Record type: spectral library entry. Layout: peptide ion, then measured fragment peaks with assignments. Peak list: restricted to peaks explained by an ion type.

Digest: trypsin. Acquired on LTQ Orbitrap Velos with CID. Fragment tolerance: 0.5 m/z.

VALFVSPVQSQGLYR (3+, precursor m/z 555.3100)
431.22 <35> [b4]
508.30 <65> [y4]
524.27 <47> [y9++]
530.30 <79> [b5]
567.84 <100> [y10++]
617.15 <56> [y11++ or b6]
636.19 <34> [y5]
690.90 <53> [y12++]
723.45 <43> [y6]
747.37 <51> [y13++]
Confidence in the match: 0.99

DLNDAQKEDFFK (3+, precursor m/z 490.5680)
201.10 <8> [a2]
229.09 <4> [b2]
407.31 <3> [y6++]
441.33 <3> [y3]
564.54 <10> [y9++]
621.50 <100> [y10++]
Confidence in the match: 0.99

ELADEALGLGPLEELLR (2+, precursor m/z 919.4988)
530.30 <11> [y4]
540.19 <5> [b5-H2O]
611.36 <12> [b6-H2O]
629.27 <6> [b6]
659.31 <7> [y5]
724.29 <9> [b7-H2O]
742.34 <21> [b7]
781.33 <14> [b8-H2O]
799.35 <22> [b8]
800.38 <8> [b8 isotope]
869.50 <50> [y7]
870.52 <12> [y7 isotope]
894.36 <33> [b9-H2O]
909.54 <8> [y8-NH3]
926.54 <49> [y8]
927.52 <26> [y8 isotope]
951.35 <6> [b10-H2O]
969.40 <15> [b10]
970.46 <5> [b10 isotope]
1039.57 <29> [y9]
1040.58 <11> [y9 isotope]
1096.62 <100> [y10]
1097.61 <31> [y10 isotope]
1209.66 <24> [y11]
1210.62 <9> [y11 isotope]
1280.75 <9> [y12]
1281.75 <5> [y12 isotope]
Confidence in the match: 0.99

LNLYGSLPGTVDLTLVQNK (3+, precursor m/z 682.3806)
389.25 <30> [y3]
488.32 <100> [y4]
549.52 <31> [b11-H2O++]
583.43 <32> [y5-H2O]
601.49 <60> [y5]
643.12 <99> [y12++]
648.36 <21> [b6]
699.63 <35> [y13++]
702.42 <64> [y6]
714.15 <49> [b14-H2O++]
723.19 <39> [b14++]
744.47 <56> [b7-NH3]
761.54 <75> [b7]
762.59 <44> [b7 isotope]
779.60 <50> [b15++]
828.92 <39> [b16++]
852.91 <33> [y16++]
909.69 <40> [y17++]
930.55 <43> [y8]
Confidence in the match: 0.99

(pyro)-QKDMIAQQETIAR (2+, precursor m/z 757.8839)
460.29 <8> [y4]
486.22 <13> [b4]
571.32 <11> [a5 or y5-H2O]
589.35 <14> [y5]
599.28 <13> [b5]
670.42 <10> [b6]
717.44 <33> [y6]
718.43 <10> [y6 isotope]
749.11 <25> [precursor-H2O++]
798.52 <6> [b7]
828.48 <6> [y7-NH3]
845.50 <32> [y7]
846.49 <10> [y7 isotope]
899.51 <8> [y8-NH3]
916.51 <100> [y8]
917.54 <35> [y8 isotope]
1029.70 <20> [y9]
1030.58 <10> [y9 isotope]
1160.58 <6> [y10]
1275.73 <7> [y11]
Confidence in the match: 0.99

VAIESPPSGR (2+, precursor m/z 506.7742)
171.10 <7> [b2]
284.15 <17> [b3]
291.77 <5> [y6-H2O++]
385.25 <8> [a4]
416.29 <9> [y4]
421.82 <92> [y8++]
457.50 <9> [y9++]
482.24 <48> [b5-H2O]
483.26 <7> [b5-H2O isotope]
497.89 <97> [precursor-H2O++]
513.31 <57> [y5]
514.31 <15> [y5 isotope]
600.36 <100> [y6]
601.37 <17> [y6 isotope]
729.39 <71> [y7]
730.42 <17> [y7 isotope]
842.52 <26> [y8]
843.54 <7> [y8 isotope]
Confidence in the match: 0.99